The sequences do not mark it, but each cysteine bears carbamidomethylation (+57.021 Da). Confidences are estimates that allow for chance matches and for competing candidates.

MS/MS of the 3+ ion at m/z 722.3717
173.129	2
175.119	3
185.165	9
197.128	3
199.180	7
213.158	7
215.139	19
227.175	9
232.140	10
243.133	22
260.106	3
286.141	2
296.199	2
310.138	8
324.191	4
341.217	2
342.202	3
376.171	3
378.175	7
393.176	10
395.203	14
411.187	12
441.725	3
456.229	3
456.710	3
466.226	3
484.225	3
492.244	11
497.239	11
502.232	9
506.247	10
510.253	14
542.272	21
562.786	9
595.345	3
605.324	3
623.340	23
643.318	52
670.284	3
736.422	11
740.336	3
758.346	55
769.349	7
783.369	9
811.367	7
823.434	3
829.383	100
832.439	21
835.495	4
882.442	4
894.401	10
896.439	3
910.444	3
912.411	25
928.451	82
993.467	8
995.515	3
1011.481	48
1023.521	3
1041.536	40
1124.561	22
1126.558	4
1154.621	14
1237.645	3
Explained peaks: 175.12 y(1); 232.14 y(2); 395.20 y(3); 542.27 y(4); 643.32 y(5); 758.35 y(6); 829.38 y(7); 928.45 y(8); 1041.54 y(9); 1154.62 y(10); 832.44 y(15) 2+; 243.13 b(2); 342.20 b(3); 502.23 b(4); 811.37 b(7); 912.41 b(8); 1011.48 b(9); 1124.56 b(10); 1237.65 b(11); 378.18 y(3)-NH3; 740.34 y(6)-H2O; 910.44 y(8)-H2O; 1023.52 y(9)-H2O; 823.43 y(15)-H2O 2+; 324.19 b(3)-H2O; 484.23 b(4)-H2O; 894.40 b(8)-H2O; 993.47 b(9)-H2O; 215.14 a(2); 783.37 a(7); 185.17 int(IV-CO); 199.18 int(IL-CO); 213.16 int(IV); 227.18 int(IL); 260.11 int(VC); 286.14 int(VAD); 310.14 int(PPD); 411.19 int(PPDT); 510.25 int(PPDTV); 623.34 int(PPDTVI)
Best match: EIVCPPDTVILVADTFYGR
Confidence: firm
Monoisotopic mass: 2164.0874 Da | Precursor mass error: +2.7 ppm | Cleavages seen: 15 of 18 | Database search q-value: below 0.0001 | Protein match: SUEL-type lectin domain-containing protein (NEZAVI_LOCUS14679, A0A9P0HSF6) | Protein positions: 72-90 | Organism: Nezara viridula | Observed mass: 2164.093 Da

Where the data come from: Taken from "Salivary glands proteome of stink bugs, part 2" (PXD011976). The sample was prepared from Nezara viridula. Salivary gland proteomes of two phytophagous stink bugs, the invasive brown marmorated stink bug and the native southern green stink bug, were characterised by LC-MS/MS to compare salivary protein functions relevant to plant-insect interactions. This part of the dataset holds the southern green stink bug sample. enzyme=trypsin. Source instrument: Q Exactive Plus.